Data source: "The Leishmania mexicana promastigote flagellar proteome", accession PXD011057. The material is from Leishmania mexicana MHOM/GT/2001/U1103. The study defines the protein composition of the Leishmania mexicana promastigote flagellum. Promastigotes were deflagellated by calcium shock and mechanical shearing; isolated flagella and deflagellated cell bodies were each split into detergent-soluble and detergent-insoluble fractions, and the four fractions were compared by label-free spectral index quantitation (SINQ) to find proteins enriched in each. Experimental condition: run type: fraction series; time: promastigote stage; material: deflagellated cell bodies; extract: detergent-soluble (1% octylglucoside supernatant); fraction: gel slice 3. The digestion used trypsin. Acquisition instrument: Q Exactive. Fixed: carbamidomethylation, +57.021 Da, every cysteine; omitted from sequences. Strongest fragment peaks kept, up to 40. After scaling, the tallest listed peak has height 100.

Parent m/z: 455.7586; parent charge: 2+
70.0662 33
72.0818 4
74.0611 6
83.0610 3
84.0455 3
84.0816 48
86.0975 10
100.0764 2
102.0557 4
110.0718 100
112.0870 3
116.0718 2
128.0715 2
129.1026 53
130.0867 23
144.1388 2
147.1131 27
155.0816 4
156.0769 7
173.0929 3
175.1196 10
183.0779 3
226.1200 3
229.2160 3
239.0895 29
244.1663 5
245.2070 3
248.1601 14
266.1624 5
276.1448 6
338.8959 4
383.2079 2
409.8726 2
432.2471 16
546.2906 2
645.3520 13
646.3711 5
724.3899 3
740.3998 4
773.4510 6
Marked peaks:
70.0662,immonium P
72.0818,immonium V
74.0611,immonium T
84.0816,immonium K-NH3
110.0718,immonium H
129.1026,y1-H2O
130.0867,y1-NH3
147.1131,y1
248.1601,y2
266.1624,b2
432.2471,y4
546.2906,y5
645.3520,y6
773.4510,y7
Best match: HKVNPSTK, 0.99
Modified residues: none
Mass error: -0.6 ppm
Share of listed intensity explained: 74%
From protein: U-box domain protein (LMXM_08_29_0780, E9AM00)
Protein's organism: Leishmania mexicana
Order not shown by the fragments: P5-S6